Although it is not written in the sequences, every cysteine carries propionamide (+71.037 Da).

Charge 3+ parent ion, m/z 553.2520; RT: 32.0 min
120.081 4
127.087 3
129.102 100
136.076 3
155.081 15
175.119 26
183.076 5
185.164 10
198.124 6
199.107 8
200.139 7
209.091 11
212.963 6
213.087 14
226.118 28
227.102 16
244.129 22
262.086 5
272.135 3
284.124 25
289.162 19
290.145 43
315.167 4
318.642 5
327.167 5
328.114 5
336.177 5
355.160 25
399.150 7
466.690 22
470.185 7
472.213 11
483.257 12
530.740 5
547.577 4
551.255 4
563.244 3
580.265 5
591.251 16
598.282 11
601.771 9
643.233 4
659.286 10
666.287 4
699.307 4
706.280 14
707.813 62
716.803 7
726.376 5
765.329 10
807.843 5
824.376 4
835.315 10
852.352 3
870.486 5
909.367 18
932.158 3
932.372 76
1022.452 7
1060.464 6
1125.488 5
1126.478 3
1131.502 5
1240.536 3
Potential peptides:
1. KDPDAAKPEDWDDR | firm
Chemical formula: C70H104N20O27
Precursor mass error: -2.3 ppm
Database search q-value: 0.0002
From protein: Calreticulin (CALR, P52193)
Protein's organism: Bos taurus
Neutral mass: 1656.734 Da
Peptide ends: one end was not made by the enzyme
What each peak is: 175.119 y1; 200.139 int(AK); 213.087 int(DP); 226.118 b2-18; 227.102 b2-17; 244.129 b2; 272.135 y2-18; 284.124 int(PDA); 290.145 y2; 328.114 int(DPD); 355.160 int(PDAA); 399.150 int(DPDA); 466.690 y7^2; 472.213 y12^3; 483.257 int(PDAAK); 530.740 y8^2; 547.577 precursor-17^3; 580.265 b6-18; 591.251 y4; 598.282 b6; 601.771 y10^2; 643.233 int(PEDWD); 659.286 y11^2; 699.307 y12-17^2; 706.280 y5; 707.813 y12^2; 726.376 b7; 765.329 y13^2; 835.315 y6; 932.372 y7; 1060.464 y8; 1131.502 y9

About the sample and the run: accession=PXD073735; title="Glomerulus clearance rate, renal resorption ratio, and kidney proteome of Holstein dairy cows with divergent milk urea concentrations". The sample is from Bos taurus. Sample details: strain: German Holstein; material: kidney cortex and medulla; medium: total mixed ration, 15% crude protein. Protein cleavage by trypsin. The mass spectrometer was Q Exactive HF.